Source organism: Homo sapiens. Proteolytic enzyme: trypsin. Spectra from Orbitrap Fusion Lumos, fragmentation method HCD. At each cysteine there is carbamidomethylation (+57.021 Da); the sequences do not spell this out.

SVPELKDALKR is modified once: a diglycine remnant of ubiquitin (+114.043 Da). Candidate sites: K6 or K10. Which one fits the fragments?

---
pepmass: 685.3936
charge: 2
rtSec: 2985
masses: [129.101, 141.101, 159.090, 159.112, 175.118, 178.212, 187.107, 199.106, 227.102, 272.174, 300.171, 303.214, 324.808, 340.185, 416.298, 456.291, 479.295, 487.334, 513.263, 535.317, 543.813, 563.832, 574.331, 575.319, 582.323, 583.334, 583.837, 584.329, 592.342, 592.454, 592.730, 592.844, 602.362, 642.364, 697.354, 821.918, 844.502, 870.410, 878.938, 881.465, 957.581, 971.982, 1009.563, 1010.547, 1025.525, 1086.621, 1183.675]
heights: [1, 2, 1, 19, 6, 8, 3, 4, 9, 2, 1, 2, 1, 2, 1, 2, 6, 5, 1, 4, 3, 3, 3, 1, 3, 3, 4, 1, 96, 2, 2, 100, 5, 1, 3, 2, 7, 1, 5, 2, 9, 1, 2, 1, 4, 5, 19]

Modification at K6 explains y2 at 303.214, y4 at 487.334 and y5 at 602.362; modification at K10 does not. Localized to K6: SVPELK[+114.0429]DALKR.

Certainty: 99%
Peaks accounted for:
y1: 175.118
y2: 303.214
y3: 416.298
y4: 487.334
y5: 602.362
y6: 844.502
y7: 957.581
y7(2+): 479.295
y8: 1086.621
y8(2+): 543.813
y9: 1183.675
y9(2+): 592.342
b2: 187.107
y9-H2O(2+): 583.334
a2: 159.112
internal PE-CO: 199.106
internal PE: 227.102
internal PEL: 340.185
internal PELK[+114.0429]: 582.323
internal PELK[+114.0429]D: 697.354
y9-H2O(2+) M+1: 583.837
y9(2+) M+1: 592.844